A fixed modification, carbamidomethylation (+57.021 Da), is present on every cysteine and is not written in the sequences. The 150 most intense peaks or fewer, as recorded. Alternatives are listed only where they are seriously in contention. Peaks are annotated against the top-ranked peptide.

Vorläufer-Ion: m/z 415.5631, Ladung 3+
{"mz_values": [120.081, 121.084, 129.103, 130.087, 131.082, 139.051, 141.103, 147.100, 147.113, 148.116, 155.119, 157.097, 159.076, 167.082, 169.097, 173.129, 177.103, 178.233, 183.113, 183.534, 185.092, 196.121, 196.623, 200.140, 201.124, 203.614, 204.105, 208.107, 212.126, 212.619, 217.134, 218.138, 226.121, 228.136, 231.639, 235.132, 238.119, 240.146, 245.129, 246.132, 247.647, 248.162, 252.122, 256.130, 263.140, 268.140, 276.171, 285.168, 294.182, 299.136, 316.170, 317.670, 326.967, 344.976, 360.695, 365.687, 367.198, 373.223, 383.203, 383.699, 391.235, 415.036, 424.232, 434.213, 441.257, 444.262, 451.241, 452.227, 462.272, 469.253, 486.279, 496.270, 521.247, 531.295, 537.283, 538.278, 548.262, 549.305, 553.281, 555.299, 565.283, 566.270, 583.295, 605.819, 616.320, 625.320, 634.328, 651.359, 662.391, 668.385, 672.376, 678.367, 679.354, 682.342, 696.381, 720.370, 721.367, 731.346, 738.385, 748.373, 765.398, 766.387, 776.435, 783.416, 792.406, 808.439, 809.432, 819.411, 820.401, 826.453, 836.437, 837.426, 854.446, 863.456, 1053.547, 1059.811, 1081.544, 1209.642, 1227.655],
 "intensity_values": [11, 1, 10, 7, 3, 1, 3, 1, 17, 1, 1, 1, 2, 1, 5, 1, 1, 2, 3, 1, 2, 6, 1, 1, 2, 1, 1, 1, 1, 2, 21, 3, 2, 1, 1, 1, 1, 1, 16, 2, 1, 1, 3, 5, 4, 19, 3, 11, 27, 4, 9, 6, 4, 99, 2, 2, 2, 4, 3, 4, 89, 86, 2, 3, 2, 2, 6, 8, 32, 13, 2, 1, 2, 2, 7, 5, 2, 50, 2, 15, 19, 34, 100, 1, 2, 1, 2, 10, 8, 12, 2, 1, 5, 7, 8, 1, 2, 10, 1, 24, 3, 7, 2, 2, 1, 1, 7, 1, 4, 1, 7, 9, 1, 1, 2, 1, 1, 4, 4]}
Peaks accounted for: imm(F) at 120.08, imm(F) iso1 at 121.08, y1-H2O at 129.10, y1-NH3 at 130.09, int(SA-CO) at 131.08, int(AP-CO) at 141.10, y1 at 147.11, y1 iso1 at 148.12, int(PS-CO) at 157.10, int(SA) at 159.08, int(PS-H2O) at 167.08, int(AP) at 169.10, int(LS-CO) at 173.13, int(LS-H2O) at 183.11, int(PS) at 185.09, y3^2 at 196.12, y3^2 iso1 at 196.62, int(NL-CO) at 200.14, int(LS) at 201.12, int(PF-CO) at 217.13, int(PF-CO) iso1 at 218.14, int(NL) at 228.14, y4^2 at 231.64, b4^2 at 235.13, int(SAP-H2O) at 238.12, int(PF) at 245.13, int(PF) iso1 at 246.13, int(SAP) at 256.13, b2-NH3 at 268.14, y2-H2O at 276.17, b2 at 285.17, y2 at 294.18, int(PSN) at 299.14, y3-H2O at 373.22, b7-H2O^2 at 383.20, b7-NH3^2 at 383.70, y3 at 391.24, a4 at 441.26, y4-H2O at 444.26, b4-H2O at 451.24, b4-NH3 at 452.23, y4 at 462.27, b4 at 469.25, y5-H2O at 531.30, y5 at 549.31, a5 at 555.30, b5-H2O at 565.28, b5-NH3 at 566.27, b5 at 583.30, y6 at 662.39, a6 at 668.39, b6-H2O at 678.37, b6-NH3 at 679.35, b6 at 696.38, b7-H2O at 765.40, b7-NH3 at 766.39, y7 at 776.44, b7 at 783.42, a8 at 826.45, b8-H2O at 836.44, b8-NH3 at 837.43, b8 at 854.45, y8 at 863.46, b10-NH3 at 1081.54
Best match: QRPSNLSAPFK, 99%
Modified residues: none
Formula: C55H89N17O16
Mass error: +0.1 ppm
Share of listed intensity explained: 65%
Bonds covered: 9 of 10
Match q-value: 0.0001
From protein: cAMP-regulated phosphoprotein 19 (LOC113497043, A0A7E5VVB1)
Position in protein: 66-76
Order taken from the database: Q1-R2

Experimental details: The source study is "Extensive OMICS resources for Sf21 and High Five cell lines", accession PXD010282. Species in the dataset: Spodoptera frugiperda and Trichoplusia ni. The sample: strain: High Five; material: cells; extract: tryptic peptides, high pH reversed-phase prefractionated; method: MaxQuant Andromeda peak list, HCD FTMS. Proteolysis was carried out with trypsin. Note that fragments of known charge are reported as if singly charged.